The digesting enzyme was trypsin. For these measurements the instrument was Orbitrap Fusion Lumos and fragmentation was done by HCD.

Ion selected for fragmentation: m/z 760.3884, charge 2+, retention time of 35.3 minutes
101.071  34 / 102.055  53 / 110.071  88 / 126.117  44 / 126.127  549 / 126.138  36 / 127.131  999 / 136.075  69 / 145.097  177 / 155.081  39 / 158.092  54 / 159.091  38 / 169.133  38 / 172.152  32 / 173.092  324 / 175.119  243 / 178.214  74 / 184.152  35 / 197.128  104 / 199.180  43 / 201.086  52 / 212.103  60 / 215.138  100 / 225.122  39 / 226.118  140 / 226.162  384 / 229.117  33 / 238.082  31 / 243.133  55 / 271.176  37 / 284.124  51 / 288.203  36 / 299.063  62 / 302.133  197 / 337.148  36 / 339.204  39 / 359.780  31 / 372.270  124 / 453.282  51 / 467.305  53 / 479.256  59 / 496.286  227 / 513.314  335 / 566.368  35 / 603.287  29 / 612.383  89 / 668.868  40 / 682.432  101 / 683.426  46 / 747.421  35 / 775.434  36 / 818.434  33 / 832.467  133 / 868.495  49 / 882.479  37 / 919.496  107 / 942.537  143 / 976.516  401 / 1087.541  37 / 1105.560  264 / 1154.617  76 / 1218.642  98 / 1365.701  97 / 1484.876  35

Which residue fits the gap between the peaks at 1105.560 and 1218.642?
They sit 113.082 apart, and that matches leucine or isoleucine (L/I) (residue mass 113.084).

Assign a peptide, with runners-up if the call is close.
TAELEGSGYVPQLR 0.99

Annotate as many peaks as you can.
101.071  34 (immonium Q) / 102.055  53 (immonium E) / 110.071  88 (?) / 126.117  44 (?) / 126.127  549 (?) / 126.138  36 (?) / 127.131  999 (?) / 136.075  69 (immonium Y) / 145.097  177 (a2) / 155.081  39 (b2-H2O) / 158.092  54 (y1-NH3) / 159.091  38 (?) / 169.133  38 (int. VP-CO) / 172.152  32 (?) / 173.092  324 (b2) / 175.119  243 (y1) / 178.214  74 (?) / 184.152  35 (?) / 197.128  104 (int. VP) / 199.180  43 (?) / 201.086  52 (int. AE) / 212.103  60 (?) / 215.138  100 (int. EL-CO) / 225.122  39 (int. EL-H2O) / 226.118  140 (int. PQ) / 226.162  384 (?) / 229.117  33 (?) / 238.082  31 (?) / 243.133  55 (int. EL) / 271.176  37 (y2-NH3) / 284.124  51 (b3-H2O) / 288.203  36 (y2) / 299.063  62 (?) / 302.133  197 (b3) / 337.148  36 (?) / 339.204  39 (int. PQL) / 359.780  31 (?) / 372.270  124 (?) / 453.282  51 (?) / 467.305  53 (?) / 479.256  59 (?) / 496.286  227 (y4-NH3) / 513.314  335 (y4) / 566.368  35 (?) / 603.287  29 (?) / 612.383  89 (y5) / 668.868  40 (?) / 682.432  101 (?) / 683.426  46 (?) / 747.421  35 (?) / 775.434  36 (y6) / 818.434  33 (?) / 832.467  133 (y7) / 868.495  49 (?) / 882.479  37 (?) / 919.496  107 (y8) / 942.537  143 (?) / 976.516  401 (y9) / 1087.541  37 (y10-H2O) / 1105.560  264 (y10) / 1154.617  76 (?) / 1218.642  98 (y11) / 1365.701  97 (?) / 1484.876  35 (?)

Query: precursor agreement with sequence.
The expected m/z is 760.3912, making the error -3.7 ppm.

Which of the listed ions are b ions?
b2 and b3.